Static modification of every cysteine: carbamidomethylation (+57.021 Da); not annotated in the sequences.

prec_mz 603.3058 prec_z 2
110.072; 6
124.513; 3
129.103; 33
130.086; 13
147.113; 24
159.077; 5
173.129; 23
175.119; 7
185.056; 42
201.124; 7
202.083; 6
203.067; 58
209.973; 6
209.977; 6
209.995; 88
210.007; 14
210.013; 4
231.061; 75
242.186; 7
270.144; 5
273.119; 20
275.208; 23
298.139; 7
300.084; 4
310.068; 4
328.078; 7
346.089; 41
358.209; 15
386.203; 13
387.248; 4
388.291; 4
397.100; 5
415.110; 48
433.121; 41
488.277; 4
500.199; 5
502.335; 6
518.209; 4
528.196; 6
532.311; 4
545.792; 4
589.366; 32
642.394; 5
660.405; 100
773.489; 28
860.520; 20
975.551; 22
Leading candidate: DDDSIASNLKK
Estimated confidence: 99%
Chemical formula: C49H84N14O21; Neutral mass: 1204.597 Da; Order not fixed by the main ion series: none
Annotation: y1 +K (147.113), y2 +K (275.208), y3 +L (388.291), y4 +N (502.335), y5 +S (589.366), y6 +A (660.405), y7 +I (773.489), y7²⁺ (387.248), y8 +S (860.520), y9 +D (975.551), y9²⁺ (488.277), y10²⁺ +D (545.792), b2 +DD (231.061), b3 +D (346.089), b4 +S (433.121), y1-H2O (129.103), y1-NH3 (130.086), y6-H2O (642.394), b3-H2O (328.078), b4-H2O (415.110), b5-H2O (528.196), a2 (203.067), internal AS (159.077), internal SI-CO (173.129), internal SI (201.124), internal SN (202.083), internal LK (242.186), internal ASN (273.119), internal IASN (386.203)

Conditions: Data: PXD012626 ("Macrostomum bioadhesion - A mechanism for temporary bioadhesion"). Organism of origin: Macrostomum lignano. Conditions of this sample: strain: DV1; material: tail tissue; extract: deglycosylated. Enzyme used for proteolysis: trypsin. The instrument was Q Exactive, and the fragmentation method was HCD.